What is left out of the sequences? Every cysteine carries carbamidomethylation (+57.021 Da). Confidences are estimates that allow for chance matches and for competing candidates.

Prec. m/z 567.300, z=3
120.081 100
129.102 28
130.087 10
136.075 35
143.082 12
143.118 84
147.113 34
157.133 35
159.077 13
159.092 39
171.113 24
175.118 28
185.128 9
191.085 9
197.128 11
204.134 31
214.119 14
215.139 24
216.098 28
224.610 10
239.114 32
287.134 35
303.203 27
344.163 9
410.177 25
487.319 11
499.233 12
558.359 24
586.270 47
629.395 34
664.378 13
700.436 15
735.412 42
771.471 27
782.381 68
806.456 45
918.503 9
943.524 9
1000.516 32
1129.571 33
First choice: THLM[+15.9949]SPVM[+15.9949]AAAAAIVGK
ID confidence: 0.99
Alternatives: none found
PTMs: oxidation on M4 and oxidation on M8
Formula: C73H126N20O22S2
Calculated mass: 1698.8797 Da
Intensity explained: 38%
Cleavages seen: 12 of 16
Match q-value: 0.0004
Source protein: 3-isopropylmalate dehydratase (SMACR_01760, A0A8S8ZY95)
Neutral mass: 1698.878 Da
Order not fixed by the main ion series: T1-H2, L3-M4, P6-V7, A13-I14
Peak identities: {"y1-18": 129.102, "y1-17": 130.087, "y1": 147.113, "y2": 204.134, "int. AAA": 214.119, "b2": 239.114, "y3": 303.203, "int. PVM[+15.9949]": 344.163, "y5": 487.319, "b4": 499.233, "y6": 558.359, "b5": 586.270, "y7": 629.395, "y8": 700.436, "y9": 771.471, "b7": 782.381, "y10": 918.503}

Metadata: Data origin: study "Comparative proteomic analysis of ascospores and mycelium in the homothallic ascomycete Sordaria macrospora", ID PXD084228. Sample species: Sordaria macrospora. Experimental condition: genotype: wild type; medium: SWG medium. The protease here was trypsin. Run on Q Exactive HF, fragmented with HCD.